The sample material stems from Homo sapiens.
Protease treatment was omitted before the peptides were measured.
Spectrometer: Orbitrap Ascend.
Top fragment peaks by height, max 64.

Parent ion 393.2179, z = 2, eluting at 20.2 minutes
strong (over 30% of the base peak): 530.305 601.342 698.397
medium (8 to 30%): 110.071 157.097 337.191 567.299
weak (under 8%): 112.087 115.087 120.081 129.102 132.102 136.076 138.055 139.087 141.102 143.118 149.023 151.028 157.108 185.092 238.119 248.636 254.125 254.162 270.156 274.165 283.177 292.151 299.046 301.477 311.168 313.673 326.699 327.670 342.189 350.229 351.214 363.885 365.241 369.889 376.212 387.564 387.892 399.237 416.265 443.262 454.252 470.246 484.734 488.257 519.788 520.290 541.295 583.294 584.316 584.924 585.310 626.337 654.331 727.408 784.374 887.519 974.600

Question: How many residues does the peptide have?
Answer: It contains 8 residues.

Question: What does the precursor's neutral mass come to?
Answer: 784.421 Da, i.e. (m/z − 1.00728) × 2.

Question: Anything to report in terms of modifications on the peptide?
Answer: No.

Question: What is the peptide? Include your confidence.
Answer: SPANRGAL
Posterior probability: 0.99

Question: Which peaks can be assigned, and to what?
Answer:
y1	132.102
y4	416.265
y5	530.305
y6	601.342
y7	698.397
b2	185.092
b6	583.294
b6++	292.151
b7	654.331
b7++	327.670
y4-NH3	399.237
y6-NH3	584.316
b3-H2O	238.119
a2	157.097
a7	626.337
internal ANR	342.189
internal PANRGA	567.299
immonium R-NH3	112.087